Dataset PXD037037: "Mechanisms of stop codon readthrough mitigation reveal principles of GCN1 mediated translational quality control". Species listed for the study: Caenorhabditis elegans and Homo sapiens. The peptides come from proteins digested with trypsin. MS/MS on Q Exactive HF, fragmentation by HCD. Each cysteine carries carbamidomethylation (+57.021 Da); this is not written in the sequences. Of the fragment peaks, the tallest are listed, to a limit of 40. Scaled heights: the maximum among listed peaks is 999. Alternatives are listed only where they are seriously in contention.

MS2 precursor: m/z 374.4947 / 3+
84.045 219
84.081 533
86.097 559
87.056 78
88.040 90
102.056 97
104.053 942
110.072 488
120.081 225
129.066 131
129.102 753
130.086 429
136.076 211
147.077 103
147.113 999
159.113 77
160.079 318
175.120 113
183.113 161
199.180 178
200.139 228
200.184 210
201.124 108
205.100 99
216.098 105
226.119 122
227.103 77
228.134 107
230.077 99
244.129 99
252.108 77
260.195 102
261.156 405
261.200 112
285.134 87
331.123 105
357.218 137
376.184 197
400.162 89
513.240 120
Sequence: MTNDFHN[Deamidated]NK 90%; MTNDFHNN[Deamidated]K 5%
Formula: C46H68N14O17S
Mass error: +1.3 ppm
Bonds covered: 4 of 8
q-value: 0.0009
From protein: Small ribosomal subunit protein eS17 (rps-17, O01692)
Location: 24-32
Species: Caenorhabditis elegans
Neutral mass: 1120.462 Da
Order not shown by the fragments: M1-F5
Peak annotations for the leading candidate:
K-NH3 immonium 84.081
N immonium 87.056
D immonium 88.040
M immonium 104.053
H immonium 110.072
F immonium 120.081
y_1-H2O 129.102
y_1-NH3 130.086
y_1 147.113
a_2 205.100
internal TN 216.098
internal ND 230.077
y_2-NH3 244.129
y_2 261.156
internal FH 285.134
internal TND 331.123
y_3 376.184
internal DFH 400.162
y_4 513.240